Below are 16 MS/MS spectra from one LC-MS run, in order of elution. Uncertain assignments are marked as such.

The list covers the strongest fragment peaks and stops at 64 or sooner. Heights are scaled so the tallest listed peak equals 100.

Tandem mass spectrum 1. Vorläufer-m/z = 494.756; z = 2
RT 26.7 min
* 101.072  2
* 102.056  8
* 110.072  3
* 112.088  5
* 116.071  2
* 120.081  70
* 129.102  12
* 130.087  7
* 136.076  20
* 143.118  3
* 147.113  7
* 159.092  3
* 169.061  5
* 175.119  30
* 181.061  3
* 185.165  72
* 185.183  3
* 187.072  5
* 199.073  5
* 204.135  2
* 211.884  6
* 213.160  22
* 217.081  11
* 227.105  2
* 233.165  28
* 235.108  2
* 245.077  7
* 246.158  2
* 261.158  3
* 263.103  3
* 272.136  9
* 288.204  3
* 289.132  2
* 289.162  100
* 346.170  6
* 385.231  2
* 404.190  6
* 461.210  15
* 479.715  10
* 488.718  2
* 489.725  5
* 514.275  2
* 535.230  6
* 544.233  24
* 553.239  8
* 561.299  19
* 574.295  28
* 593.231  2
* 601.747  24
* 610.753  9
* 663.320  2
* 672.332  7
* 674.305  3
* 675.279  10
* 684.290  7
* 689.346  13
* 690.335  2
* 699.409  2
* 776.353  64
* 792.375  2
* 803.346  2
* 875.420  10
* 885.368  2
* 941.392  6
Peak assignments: {"y1 +R": 175.119, "y2 +N": 289.162, "y3 +N(deam)": 404.190, "y4 +G": 461.210, "y5 +L": 574.295, "y7 +SD": 776.353, "y8 +V": 875.420, "b2 +IV": 213.160, "y2-NH3": 272.136, "a2": 185.165, "immonium R-NH3": 112.088}
Peptide candidates: {"IVSDLGN(deam)NR": "99%"}

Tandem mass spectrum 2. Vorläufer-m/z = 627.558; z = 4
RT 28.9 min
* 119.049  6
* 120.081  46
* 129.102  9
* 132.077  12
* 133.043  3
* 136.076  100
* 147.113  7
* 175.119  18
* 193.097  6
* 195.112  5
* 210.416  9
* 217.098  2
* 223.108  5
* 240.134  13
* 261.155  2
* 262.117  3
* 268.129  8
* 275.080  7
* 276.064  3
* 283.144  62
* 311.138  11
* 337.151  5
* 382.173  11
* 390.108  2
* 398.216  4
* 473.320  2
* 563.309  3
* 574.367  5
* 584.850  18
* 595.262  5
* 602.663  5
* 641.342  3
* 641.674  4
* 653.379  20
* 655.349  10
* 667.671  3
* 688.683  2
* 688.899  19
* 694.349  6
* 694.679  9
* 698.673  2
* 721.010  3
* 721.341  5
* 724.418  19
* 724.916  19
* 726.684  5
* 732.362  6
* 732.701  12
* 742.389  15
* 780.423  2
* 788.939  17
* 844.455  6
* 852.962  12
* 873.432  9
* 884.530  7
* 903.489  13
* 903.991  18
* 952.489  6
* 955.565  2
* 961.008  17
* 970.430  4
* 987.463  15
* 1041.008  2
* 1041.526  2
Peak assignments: {"y1 +R": 175.119, "y4 +GIK": 473.320, "y5 +T": 574.367, "y9": 884.530, "y10 +A": 955.565, "y12^2 +GR": 584.850, "y13^2 +H": 653.379, "y14^2 +A": 688.899, "y15^2 +A": 724.418, "y16^2 +E": 788.939, "y17^2 +Q": 852.962, "y18^2 +T": 903.489, "y18^3": 602.663, "y19^2 +D": 961.008, "y20^3 +C(cam)": 694.349, "y21^3 +N": 732.362, "b2 +YF": 311.138, "y16-NH3^2": 780.423, "y17-NH3^2": 844.455, "y19-NH3^2": 952.489, "a2": 283.144, "internal APA": 240.134, "internal FN": 262.117, "internal NC(cam)": 275.080, "internal C(cam)D": 276.064, "internal NC(cam)D": 390.108, "immonium F": 120.081, "immonium C(cam)": 133.043, "immonium Y": 136.076, "y20^3+i": 694.679, "y15^2+i": 724.916, "y21^3+i": 732.701, "y18^2+i": 903.991}
Peptide candidates: {"YFNC(cam)DTQEAAHGRAPAAATGIKR as its M+2 isotope": "98%"}

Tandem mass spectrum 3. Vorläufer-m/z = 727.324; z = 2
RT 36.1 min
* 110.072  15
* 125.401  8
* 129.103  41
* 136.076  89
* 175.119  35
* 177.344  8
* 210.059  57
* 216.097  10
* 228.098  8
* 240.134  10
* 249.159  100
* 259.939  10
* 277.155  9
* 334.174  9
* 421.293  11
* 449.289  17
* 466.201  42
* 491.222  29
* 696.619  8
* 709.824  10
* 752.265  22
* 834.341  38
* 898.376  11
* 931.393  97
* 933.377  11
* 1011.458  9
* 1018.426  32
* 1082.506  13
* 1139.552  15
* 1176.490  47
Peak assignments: {"y1 +R": 175.119, "y4 +NSD": 491.222, "y7 +PMD": 834.341, "y8 +P": 931.393, "y8^2": 466.201, "y9 +S": 1018.426, "y11 +GT": 1176.490, "b2 +YI": 277.155, "b3 +G": 334.174, "a2": 249.159, "immonium Y": 136.076}
Peptide candidates: {"YIGTSPPMDNSDR as its M+1 isotope": "99%"}

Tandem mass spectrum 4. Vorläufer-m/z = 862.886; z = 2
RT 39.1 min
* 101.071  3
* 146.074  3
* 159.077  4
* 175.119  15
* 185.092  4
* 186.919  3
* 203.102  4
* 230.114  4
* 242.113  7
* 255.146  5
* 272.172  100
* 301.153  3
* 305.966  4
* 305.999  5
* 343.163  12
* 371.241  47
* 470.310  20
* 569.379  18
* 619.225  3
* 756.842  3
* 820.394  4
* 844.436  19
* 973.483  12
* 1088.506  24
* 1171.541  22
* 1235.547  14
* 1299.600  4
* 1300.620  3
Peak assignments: {"y1 +R": 175.119, "y2 +P": 272.172, "y3 +V": 371.241, "y4 +V": 470.310, "y5 +V": 569.379, "y7 +C(cam)D": 844.436, "y8 +E": 973.483, "y9 +D": 1088.506, "y10 +M(ox)": 1235.547, "b2 +AS": 159.077, "y2-NH3": 255.146, "y10-CH4SO": 1171.541, "y11-CH4SO": 1299.600, "b3-H2O": 242.113, "b4-H2O": 343.163, "internal TT-H2O": 185.092, "internal TT": 203.102, "internal TQ": 230.114, "immonium Q": 101.071}
Peptide candidates: {"ASTTQM(ox)DEC(cam)DVVVPR as its M+1 isotope": "99%"}

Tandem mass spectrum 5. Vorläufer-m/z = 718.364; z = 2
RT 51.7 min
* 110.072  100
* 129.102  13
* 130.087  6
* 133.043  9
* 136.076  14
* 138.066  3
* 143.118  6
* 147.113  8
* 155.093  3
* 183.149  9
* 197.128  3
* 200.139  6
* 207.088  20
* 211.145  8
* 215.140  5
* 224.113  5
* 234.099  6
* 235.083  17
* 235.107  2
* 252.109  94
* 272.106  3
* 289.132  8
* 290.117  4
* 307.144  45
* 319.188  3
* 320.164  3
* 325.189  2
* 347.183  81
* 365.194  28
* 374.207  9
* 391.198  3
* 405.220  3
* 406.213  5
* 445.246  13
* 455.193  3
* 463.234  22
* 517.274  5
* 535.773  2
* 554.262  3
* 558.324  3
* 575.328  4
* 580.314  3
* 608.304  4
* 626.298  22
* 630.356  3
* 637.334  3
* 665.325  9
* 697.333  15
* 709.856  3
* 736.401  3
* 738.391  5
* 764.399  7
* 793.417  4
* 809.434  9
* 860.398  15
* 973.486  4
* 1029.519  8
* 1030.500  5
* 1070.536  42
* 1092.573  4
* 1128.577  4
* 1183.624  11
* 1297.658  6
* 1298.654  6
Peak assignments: {"y1 +K": 147.113, "y2 +C(cam)": 307.144, "y3 +V": 406.213, "y4 +G": 463.234, "y5 +Y": 626.298, "y6 +A": 697.333, "y7 +Y": 860.398, "y8 +I": 973.486, "y9 +P": 1070.536, "y9^2": 535.773, "y10 +L": 1183.624, "y11 +N": 1297.658, "b2 +HN": 252.109, "b3 +L": 365.194, "b5 +PI": 575.328, "b6 +Y": 738.391, "b7 +A": 809.434, "b7^2": 405.220, "b9 +YG": 1029.519, "b10 +V": 1128.577, "y1-H2O": 129.102, "y1-NH3": 130.087, "y2-H2O": 289.132, "y2-NH3": 290.117, "b2-H2O": 234.099, "b2-NH3": 235.083, "b3-H2O": 347.183, "a2": 224.113, "internal LP-CO": 183.149, "internal LP": 211.145, "internal YA": 235.107, "internal NLP": 325.189, "internal PIY": 374.207, "internal AYGV": 391.198, "internal PIYA": 445.246, "internal YAYG": 455.193, "internal PIYAY": 608.304, "internal PIYAYG": 665.325, "immonium H": 110.072, "immonium C(cam)": 133.043, "immonium Y": 136.076, "y11+i": 1298.654}
Peptide candidates: {"HNLPIYAYGVC(cam)K as its M+1 isotope": "99%"}

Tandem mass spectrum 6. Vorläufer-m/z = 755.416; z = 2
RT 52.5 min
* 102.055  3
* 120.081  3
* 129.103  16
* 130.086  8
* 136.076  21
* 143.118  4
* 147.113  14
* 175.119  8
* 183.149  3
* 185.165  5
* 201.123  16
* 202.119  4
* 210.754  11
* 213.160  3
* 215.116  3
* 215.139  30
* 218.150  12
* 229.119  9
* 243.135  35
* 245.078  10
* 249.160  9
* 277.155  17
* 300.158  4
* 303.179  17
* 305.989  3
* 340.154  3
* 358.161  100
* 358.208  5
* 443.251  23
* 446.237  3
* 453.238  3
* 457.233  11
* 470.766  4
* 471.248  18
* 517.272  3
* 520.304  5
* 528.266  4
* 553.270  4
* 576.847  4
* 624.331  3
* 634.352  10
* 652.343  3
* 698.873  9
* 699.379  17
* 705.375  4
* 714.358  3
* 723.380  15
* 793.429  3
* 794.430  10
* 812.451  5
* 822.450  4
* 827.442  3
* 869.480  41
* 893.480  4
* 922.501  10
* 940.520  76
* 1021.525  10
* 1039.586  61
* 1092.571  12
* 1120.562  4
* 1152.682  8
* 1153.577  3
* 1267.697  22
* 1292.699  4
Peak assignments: {"y1 +K": 147.113, "y2 +A": 218.150, "y6": 699.379, "y7 +I": 812.451, "y8 +G": 869.480, "y9 +A": 940.520, "y9^2": 470.766, "y10 +V": 1039.586, "y10^2": 520.304, "y11 +I": 1152.682, "y11^2": 576.847, "y12 +D": 1267.697, "y12^2": 634.352, "y13^2 +E": 698.873, "b2 +IE": 243.135, "b3 +D": 358.161, "b4 +I": 471.248, "b12": 1292.699, "y1-H2O": 129.103, "y1-NH3": 130.086, "y2-NH3": 201.123, "y9-H2O": 922.501, "b3-H2O": 340.154, "b4-H2O": 453.238, "a2": 215.139, "a4": 443.251, "internal IV-CO": 185.165, "internal IV": 213.160, "internal DI": 229.119, "internal ED": 245.078, "internal EDIV": 457.233, "immonium E": 102.055}
Peptide candidates: {"IEDIVAGIH(cam)TSVAK": "70%"}

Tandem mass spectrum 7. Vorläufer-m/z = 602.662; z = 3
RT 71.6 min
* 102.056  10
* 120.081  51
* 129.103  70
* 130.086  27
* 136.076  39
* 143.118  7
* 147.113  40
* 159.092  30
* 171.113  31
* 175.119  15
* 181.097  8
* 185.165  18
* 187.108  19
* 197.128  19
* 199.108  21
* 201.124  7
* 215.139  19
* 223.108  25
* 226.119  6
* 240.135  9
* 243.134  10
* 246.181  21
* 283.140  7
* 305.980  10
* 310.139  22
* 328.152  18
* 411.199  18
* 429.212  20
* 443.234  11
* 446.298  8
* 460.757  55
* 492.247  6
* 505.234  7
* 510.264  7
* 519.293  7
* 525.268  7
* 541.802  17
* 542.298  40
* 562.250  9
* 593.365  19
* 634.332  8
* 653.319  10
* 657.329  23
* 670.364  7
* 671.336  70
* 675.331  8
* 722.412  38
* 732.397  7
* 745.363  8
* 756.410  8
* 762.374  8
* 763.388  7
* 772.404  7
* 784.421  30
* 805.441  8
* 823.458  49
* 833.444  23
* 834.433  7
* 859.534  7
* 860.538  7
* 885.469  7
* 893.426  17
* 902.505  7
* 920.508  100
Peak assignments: {"y1 +K": 147.113, "y2 +V": 246.181, "y4 +SI": 446.298, "y5 +F": 593.365, "y6 +E": 722.412, "y7 +T": 823.458, "y8 +P": 920.508, "y8^2": 460.757, "b4": 429.212, "b5 +I": 542.298, "b6 +E": 671.336, "b7 +L": 784.421, "b8 +T": 885.469, "b8^2": 443.234, "y1-H2O": 129.103, "y1-NH3": 130.086, "y4-NH3^2": 215.139, "y7-H2O": 805.441, "y8-H2O": 902.505, "b3-NH3": 283.140, "b4-H2O": 411.199, "b5-NH3": 525.268, "b6-H2O": 653.319, "internal TP-CO": 171.113, "internal TP-H2O": 181.097, "internal TP": 199.108, "internal SI": 201.124, "internal EI": 243.134, "internal PTE-H2O": 310.139, "internal PTE": 328.152, "internal PTEFS": 562.250, "internal PTEFSI": 675.331, "immonium E": 102.056, "immonium F": 120.081}
Peptide candidates: {"NGKEIELTPTEFSIVK as its M+1 isotope": "99%"}

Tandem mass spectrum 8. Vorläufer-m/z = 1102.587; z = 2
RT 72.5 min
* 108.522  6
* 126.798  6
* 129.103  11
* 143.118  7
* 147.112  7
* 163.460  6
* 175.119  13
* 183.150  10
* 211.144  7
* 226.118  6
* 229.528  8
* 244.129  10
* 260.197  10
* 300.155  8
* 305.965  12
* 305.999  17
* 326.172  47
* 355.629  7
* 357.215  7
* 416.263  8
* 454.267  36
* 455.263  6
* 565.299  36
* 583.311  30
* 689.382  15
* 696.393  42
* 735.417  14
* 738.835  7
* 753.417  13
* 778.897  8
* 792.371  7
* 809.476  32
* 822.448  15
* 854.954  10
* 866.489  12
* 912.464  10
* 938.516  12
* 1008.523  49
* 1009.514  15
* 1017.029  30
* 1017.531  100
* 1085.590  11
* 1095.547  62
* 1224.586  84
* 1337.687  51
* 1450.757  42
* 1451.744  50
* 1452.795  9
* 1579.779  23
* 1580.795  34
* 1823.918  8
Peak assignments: {"y1 +R": 175.119, "y3 +QL": 416.263, "y6 +GYV": 735.417, "y7 +S": 822.448, "y9 +GE": 1008.523, "y10 +S": 1095.547, "y11 +E": 1224.586, "y12 +I": 1337.687, "y13 +L": 1450.757, "y18^2": 1017.029, "b7": 753.417, "b14-NH3": 1451.744, "a2": 143.118, "internal PL-CO": 183.150, "internal PL": 211.144, "internal DK": 244.129, "internal PLD": 326.172, "internal LDK": 357.215, "internal PLDK": 454.267, "internal PLDKE": 583.311, "internal PLDKEL": 696.393, "y18^2+i": 1017.531}
Peptide candidates: {"AVPLDKELIESGESGYVQLR as its M+1 isotope": "99%"}

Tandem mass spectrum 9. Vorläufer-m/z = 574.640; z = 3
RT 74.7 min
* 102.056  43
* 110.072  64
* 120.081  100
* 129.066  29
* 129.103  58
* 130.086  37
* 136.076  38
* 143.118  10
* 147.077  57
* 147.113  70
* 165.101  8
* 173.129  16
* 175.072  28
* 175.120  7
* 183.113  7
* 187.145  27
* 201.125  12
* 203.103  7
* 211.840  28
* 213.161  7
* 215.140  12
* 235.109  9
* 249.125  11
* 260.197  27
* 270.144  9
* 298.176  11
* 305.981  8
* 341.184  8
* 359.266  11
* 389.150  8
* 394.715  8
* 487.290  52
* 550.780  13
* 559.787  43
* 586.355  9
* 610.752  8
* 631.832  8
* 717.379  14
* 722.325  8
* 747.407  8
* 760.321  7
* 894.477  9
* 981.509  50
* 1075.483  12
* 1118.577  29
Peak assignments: {"y1 +K": 147.113, "y2 +I": 260.197, "y3 +V": 359.266, "y6 +C(cam)LD": 747.407, "y7 +F": 894.477, "y8 +S": 981.509, "y9 +H": 1118.577, "y9^2": 559.787, "y12^2 +TTI": 717.379, "b2 +SS": 175.072, "y1-H2O": 129.103, "y1-NH3": 130.086, "y9-H2O^2": 550.780, "b3-H2O": 270.144, "a2": 147.077, "internal SI-CO": 173.129, "internal SI-H2O": 183.113, "internal IT-CO": 187.145, "internal SI": 201.125, "internal TT": 203.103, "internal VI": 213.161, "internal IT": 215.140, "internal SF": 235.109, "internal C(cam)LD": 389.150, "immonium H": 110.072, "immonium F": 120.081}
Peptide candidates: {"SSITTIHSFC(cam)LDVIK as its M+1 isotope": "99%"}

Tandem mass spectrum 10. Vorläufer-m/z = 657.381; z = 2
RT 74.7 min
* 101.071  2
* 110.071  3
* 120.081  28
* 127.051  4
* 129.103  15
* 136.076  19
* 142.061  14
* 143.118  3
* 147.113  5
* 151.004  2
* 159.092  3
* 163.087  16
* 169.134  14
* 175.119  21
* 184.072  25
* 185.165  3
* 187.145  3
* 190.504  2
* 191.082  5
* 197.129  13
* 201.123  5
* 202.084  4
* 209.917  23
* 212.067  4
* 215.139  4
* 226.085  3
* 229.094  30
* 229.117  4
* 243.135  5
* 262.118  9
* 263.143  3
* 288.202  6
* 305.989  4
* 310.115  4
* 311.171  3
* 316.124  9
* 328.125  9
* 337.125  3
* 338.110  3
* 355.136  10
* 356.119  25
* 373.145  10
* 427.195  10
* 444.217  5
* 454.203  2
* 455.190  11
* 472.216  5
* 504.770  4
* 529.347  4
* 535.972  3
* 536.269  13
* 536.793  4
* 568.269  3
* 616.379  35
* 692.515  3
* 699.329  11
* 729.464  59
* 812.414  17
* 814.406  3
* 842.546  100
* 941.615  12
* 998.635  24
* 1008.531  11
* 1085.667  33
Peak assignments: {"y1 +R": 175.119, "y2 +I": 288.202, "y4 +QI": 529.347, "y5 +S": 616.379, "y6 +L": 729.464, "y7 +I": 842.546, "y8 +V": 941.615, "y9 +G": 998.635, "y10 +S": 1085.667, "b2 +(cam)-GN": 229.094, "b3 +S": 316.124, "b4 +G": 373.145, "b5 +V": 472.216, "b2-NH3": 212.067, "b4-H2O": 355.136, "b4-NH3": 356.119, "b5-H2O": 454.203, "b5-NH3": 455.190, "b6-NH3": 568.269, "b10-H2O": 1008.531, "a5": 444.217, "internal NS-H2O": 184.072, "internal LS": 201.123, "internal NS": 202.084, "immonium Q": 101.071}
Peptide candidates: {"(cam)-GNSGVILSQIIR": "50%"}

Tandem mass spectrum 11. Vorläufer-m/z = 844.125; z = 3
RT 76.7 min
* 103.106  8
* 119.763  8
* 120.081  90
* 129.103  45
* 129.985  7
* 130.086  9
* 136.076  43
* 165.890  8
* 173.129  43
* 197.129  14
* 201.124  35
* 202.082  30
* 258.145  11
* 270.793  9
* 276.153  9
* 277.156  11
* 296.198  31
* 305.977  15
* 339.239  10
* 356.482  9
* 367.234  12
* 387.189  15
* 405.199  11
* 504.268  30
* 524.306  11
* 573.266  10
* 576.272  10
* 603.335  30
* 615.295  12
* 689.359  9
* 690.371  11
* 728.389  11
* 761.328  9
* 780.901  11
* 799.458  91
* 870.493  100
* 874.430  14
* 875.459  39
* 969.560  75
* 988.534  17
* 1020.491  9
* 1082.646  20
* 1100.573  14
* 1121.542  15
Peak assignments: {"y2 +EK": 276.153, "y3 +E": 405.199, "y4 +V": 504.268, "y5 +V": 603.335, "y7 +PV": 799.458, "y8 +A": 870.493, "y9 +V": 969.560, "y10 +L": 1082.646, "b2 +SI": 201.124, "b7": 728.389, "b8 +F": 875.459, "b9 +I": 988.534, "b15^2": 780.901, "y1-H2O": 129.103, "y1-NH3": 130.086, "y2-H2O": 258.145, "y3-H2O": 387.189, "y13-H2O^2": 690.371, "a2": 173.129, "internal PV": 197.129, "internal SN": 202.082, "internal PVV": 296.198, "internal VAPV": 367.234, "internal PVVVE": 524.306, "immonium F": 120.081}
Peptide candidates: {"SIVKDNAFIGSNSNLVAPVVVEEK as its M+1 isotope": "98%"}

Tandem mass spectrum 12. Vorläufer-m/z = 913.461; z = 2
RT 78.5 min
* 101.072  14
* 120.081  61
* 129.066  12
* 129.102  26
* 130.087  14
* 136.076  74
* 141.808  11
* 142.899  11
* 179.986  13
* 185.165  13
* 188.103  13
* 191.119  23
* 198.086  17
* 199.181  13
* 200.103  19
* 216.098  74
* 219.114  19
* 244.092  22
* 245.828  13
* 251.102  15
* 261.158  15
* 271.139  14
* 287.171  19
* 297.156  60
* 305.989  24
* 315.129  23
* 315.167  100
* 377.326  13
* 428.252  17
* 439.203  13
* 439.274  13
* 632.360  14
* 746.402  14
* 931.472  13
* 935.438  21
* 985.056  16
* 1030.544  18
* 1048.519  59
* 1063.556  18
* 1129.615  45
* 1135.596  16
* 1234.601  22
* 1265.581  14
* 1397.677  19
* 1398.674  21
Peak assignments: {"y2 +NK": 261.158, "y8": 935.438, "y9 +L": 1048.519, "y11 +SV": 1234.601, "y12 +Y": 1397.677, "b2 +NT": 216.098, "b3 +V": 315.167, "b4 +I": 428.252, "y1-H2O": 129.102, "y1-NH3": 130.087, "b2-H2O": 198.086, "b3-H2O": 297.156, "a2": 188.103, "a3": 287.171, "internal YS": 251.102, "immonium Y": 136.076, "y12+i": 1398.674}
Peptide candidates: {"NTVIYSVLDSTEEINK as its M+1 isotope": "90%"}

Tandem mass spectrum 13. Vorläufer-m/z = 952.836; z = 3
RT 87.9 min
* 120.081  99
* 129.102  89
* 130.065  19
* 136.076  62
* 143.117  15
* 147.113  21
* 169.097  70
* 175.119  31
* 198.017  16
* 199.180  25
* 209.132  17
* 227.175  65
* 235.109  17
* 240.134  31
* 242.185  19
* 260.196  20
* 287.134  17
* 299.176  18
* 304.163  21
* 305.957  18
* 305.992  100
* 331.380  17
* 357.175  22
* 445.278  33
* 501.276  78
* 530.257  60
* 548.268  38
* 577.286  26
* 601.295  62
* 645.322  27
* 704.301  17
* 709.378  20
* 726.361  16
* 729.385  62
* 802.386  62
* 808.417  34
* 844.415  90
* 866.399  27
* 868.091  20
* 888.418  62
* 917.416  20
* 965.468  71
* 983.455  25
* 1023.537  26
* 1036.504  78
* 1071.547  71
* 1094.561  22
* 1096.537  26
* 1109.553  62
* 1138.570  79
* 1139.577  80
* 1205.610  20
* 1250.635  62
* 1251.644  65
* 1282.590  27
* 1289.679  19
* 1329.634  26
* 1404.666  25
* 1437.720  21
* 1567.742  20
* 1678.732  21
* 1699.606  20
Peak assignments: {"y1 +K": 147.113, "y2 +L": 260.196, "y4 +GQ": 445.278, "y6 +TY": 709.378, "y9 +SNI": 1023.537, "y10 +D": 1138.570, "y11 +I": 1251.644, "b7": 866.399, "b8 +V": 965.468, "b9 +A": 1036.504, "b22^2": 1205.610, "y1-H2O": 129.102, "y2-H2O": 242.185, "b2-H2O": 240.134, "b14-H2O^2": 729.385, "internal TGQ": 287.134, "internal QID": 357.175, "immonium Y": 136.076, "y10+i": 1139.577}
Peptide candidates: {"KENM(ox)YAIVAPAITGQIDSNITYGQLK as its M+2 isotope": "85%"}

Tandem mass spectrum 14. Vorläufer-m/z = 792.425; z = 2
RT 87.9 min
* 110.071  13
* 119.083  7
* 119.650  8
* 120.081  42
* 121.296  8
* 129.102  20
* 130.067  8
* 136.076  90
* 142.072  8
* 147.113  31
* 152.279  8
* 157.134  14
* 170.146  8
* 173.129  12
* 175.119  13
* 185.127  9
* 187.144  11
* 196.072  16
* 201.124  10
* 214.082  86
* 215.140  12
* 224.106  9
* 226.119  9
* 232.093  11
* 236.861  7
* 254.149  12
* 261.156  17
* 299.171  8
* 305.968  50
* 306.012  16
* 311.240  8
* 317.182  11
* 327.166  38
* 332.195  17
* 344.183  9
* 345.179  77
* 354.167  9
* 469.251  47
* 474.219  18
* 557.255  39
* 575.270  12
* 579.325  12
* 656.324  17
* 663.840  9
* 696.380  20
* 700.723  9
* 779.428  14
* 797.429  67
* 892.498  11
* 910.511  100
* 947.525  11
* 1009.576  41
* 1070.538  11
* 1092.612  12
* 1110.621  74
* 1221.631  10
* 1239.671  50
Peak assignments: {"y1 +K": 147.113, "y3 +GG": 261.156, "y4 +A": 332.195, "y5 +H": 469.251, "y7 +NL": 696.380, "y8 +T": 797.429, "y9 +L": 910.511, "y10 +V": 1009.576, "y11 +T": 1110.621, "y12 +E": 1239.671, "b2 +(carb)-ST": 232.093, "b3 +L": 345.179, "b4 +E": 474.219, "b5 +T": 575.270, "y1-H2O": 129.102, "y9-H2O": 892.498, "y11-H2O": 1092.612, "b2-H2O": 214.082, "b3-H2O": 327.166, "b5-H2O": 557.255, "b6-H2O": 656.324, "a3": 317.182, "internal TV-CO": 173.129, "internal TL-CO": 187.144, "internal TV": 201.124, "internal TL": 215.140, "internal TLE": 344.183, "immonium H": 110.071}
Peptide candidates: {"(carb)-STLETVLTNLHAGGK": "90%"}

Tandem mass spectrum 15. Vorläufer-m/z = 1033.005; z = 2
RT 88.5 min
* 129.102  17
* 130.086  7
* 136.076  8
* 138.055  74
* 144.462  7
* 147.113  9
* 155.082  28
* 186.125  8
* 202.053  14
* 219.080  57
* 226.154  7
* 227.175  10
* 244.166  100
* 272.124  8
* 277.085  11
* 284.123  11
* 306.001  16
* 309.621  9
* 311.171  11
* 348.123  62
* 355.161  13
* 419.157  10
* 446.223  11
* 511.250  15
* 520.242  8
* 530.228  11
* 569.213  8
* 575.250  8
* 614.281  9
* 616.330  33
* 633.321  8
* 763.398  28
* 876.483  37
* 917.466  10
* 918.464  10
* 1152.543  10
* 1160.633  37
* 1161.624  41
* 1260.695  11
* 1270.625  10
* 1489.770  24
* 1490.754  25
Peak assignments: {"y1 +K": 147.113, "y2 +P": 244.166, "y4 +SD": 446.223, "y6 +GL": 616.330, "y7 +F": 763.398, "y8 +L": 876.483, "y12": 1160.633, "b2 +AM(ox)": 219.080, "b3 +E": 348.123, "b4 +A": 419.157, "b6 +GV": 575.250, "y1-H2O": 129.102, "y1-NH3": 130.086, "y2-H2O": 226.154, "b2-CH4SO": 155.082, "b3-CH4SO": 284.123, "b4-CH4SO": 355.161, "b6-CH4SO": 511.250, "internal GVD": 272.124, "internal M(ox)E": 277.085}
Peptide candidates: {"AM(ox)EAGVDDVGAGVLFGLSDPK as its M+1 isotope": "99%"}

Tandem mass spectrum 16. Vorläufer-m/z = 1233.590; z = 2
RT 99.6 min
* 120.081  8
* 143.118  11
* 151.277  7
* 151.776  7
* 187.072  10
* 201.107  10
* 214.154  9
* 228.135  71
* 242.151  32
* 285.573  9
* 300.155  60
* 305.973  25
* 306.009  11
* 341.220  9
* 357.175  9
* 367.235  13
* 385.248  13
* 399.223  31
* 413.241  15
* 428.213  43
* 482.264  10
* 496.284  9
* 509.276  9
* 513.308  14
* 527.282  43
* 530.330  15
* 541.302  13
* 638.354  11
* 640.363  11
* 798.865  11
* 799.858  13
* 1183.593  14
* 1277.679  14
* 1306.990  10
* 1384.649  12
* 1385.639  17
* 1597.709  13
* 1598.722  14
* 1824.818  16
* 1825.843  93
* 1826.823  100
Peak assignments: {"y4": 530.330, "y12": 1384.649, "y14^2 +PD": 798.865, "y16 +PM": 1824.818, "b2 +VQ": 228.135, "b3 +L": 341.220, "b5 +DA": 527.282, "b6 +I": 640.363, "y4-NH3": 513.308, "b5-H2O": 509.276, "internal LDA": 300.155, "internal QLD": 357.175, "internal LDAI": 413.241, "internal QLDA": 428.213, "immonium F": 120.081}
Peptide candidates: {"VQLDAIPMPDSDFTSAMDILER as its M+2 isotope": "65%", "VQLDAIPMPDADFTSAM(ox)DILER as its M+2 isotope": "25%"}
The evidence is split between these peptides.

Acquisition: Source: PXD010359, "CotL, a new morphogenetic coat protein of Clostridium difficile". The sample derives from Clostridioides difficile 630. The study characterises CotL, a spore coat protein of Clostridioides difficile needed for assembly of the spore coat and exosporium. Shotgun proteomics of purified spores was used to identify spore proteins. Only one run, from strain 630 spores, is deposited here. Sample conditions: strain: 630; material: spores; extract: total spore proteins, urea 8 M. Protease for the digest: trypsin. The peptide ions were fragmented by HCD; the mass spectrometer was Q Exactive HF.